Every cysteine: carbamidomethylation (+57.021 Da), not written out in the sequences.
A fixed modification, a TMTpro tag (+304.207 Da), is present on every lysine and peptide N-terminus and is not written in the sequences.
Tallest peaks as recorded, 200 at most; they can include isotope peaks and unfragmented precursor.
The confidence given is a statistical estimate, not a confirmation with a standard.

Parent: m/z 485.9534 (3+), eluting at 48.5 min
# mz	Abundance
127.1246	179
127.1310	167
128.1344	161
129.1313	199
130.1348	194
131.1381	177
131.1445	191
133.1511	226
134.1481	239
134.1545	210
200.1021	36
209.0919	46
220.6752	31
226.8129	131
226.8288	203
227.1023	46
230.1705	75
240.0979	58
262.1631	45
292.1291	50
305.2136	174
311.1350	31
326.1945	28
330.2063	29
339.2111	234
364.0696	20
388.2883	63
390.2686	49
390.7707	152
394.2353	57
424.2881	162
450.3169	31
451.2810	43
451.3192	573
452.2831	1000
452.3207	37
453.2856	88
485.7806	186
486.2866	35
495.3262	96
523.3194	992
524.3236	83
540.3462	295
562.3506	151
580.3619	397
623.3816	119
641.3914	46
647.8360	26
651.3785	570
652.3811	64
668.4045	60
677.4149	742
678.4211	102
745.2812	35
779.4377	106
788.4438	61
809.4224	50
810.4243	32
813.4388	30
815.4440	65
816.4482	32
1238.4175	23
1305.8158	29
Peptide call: FAQQPEK (prob. 99%)
Molecular formula: C54[13C]14H108N12[15N]4O18 | Calculated monoisotopic mass: 1454.8379 Da | Explained intensity: 80% | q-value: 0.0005 | Protein's organism: Bdellovibrio bacteriovorus | Precursor neutral mass: 1454.838 Da | Order not fixed by the main ion series: none
Ion assignments: b1 = 452.28 | b2 = 523.32 | y3 = 677.41 | y1 = 451.32 | b3 = 651.38 | y2 = 580.36 | reporter = 134.15 | y3²⁺ = 339.21 | reporter = 133.15 | reporter = 134.15 | reporter = 129.13 | reporter = 130.13 | reporter = 131.14 | reporter = 127.12 | reporter = 131.14 | whole tag = 305.21 | reporter = 127.13 | a1 = 424.29 | reporter = 128.13 | y2-H2O = 562.35 | a3 = 623.38 | b4 = 779.44 | y3+i = 678.42 | a2 = 495.33 | b1+i = 453.29 | b2+i = 524.32 | b3+i = 652.38 | y4-NH3 = 788.44 | y4-H2O²⁺ = 394.24 | int(PE-H2O) = 209.09 | int(PE) = 227.10 | y1+i = 452.32 | int(AQ) = 200.10 | y3-H2O²⁺ = 330.21

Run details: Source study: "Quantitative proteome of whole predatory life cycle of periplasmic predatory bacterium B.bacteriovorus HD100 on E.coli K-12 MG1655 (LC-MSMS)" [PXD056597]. Sample source (organism): Bdellovibrio bacteriovorus HD100. Recorded for this sample: strain: HD100 and K-12 MG1655; material: cell pellet; genotype: wild type; medium: Ca/HEPES buffer. Digestion was done with trypsin. The instrument used was Orbitrap Fusion Lumos.